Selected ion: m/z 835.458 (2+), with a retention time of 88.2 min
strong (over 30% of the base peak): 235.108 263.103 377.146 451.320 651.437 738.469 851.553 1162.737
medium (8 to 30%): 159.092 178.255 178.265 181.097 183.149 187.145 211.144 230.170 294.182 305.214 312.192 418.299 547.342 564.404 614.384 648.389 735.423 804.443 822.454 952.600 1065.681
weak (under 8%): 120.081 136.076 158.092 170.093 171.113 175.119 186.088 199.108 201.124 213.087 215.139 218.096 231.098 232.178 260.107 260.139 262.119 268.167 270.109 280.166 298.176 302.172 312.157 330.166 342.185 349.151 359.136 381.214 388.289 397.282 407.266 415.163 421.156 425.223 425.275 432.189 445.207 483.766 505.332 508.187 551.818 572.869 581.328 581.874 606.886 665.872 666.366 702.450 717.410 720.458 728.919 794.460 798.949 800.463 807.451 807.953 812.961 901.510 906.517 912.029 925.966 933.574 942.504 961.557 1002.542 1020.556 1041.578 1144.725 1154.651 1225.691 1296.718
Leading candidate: DFNMPLTISSLK(tmtpro)
Match probability: 90%
Modified residues: a TMTpro tag on K12
Molecular formula: C69[13C]7H125N15[15N]2O22S
Intensity explained: 62%
Measured neutral mass: 1668.901 Da
Order not fixed by the main ion series: D1-F2
Assigned peaks:
ion	m/z
y(1)	451.320
y(2)	564.404
y(3)	651.437
y(4)	738.469
y(5)	851.553
y(6)	952.600
y(7)	1065.681
y(8)	1162.737
y(8)²⁺	581.874
b(2)	263.103
b(3)	377.146
b(4)	508.187
y(4)-H2O	720.458
y(8)-H2O	1144.725
y(8)-H2O²⁺	572.869
b(3)-H2O	359.136
a(2)	235.108
a(3)	349.151
internal PL-CO	183.149
internal LT-CO	187.145
internal IS	201.124
internal PL	211.144
internal LT	215.139
internal FN	262.119
internal PLT-H2O	294.182
internal TIS	302.172
internal PLT	312.192
internal MPL	342.185
internal PLTI	425.275
immonium F	120.081
intact tag	305.214

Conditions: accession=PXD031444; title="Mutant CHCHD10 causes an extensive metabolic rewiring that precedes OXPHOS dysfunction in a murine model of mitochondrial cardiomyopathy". Organism(s): Mus musculus. The study asks how mutant CHCHD10 drives metabolic rewiring and the mitochondrial integrated stress response in the heart before bioenergetic failure. Heart tissue from CHCHD10 knock-in mutant mice and wild-type controls was profiled by proteomics. The proteins had been digested by trypsin. MS/MS on Orbitrap Fusion Lumos, fragmentation by HCD.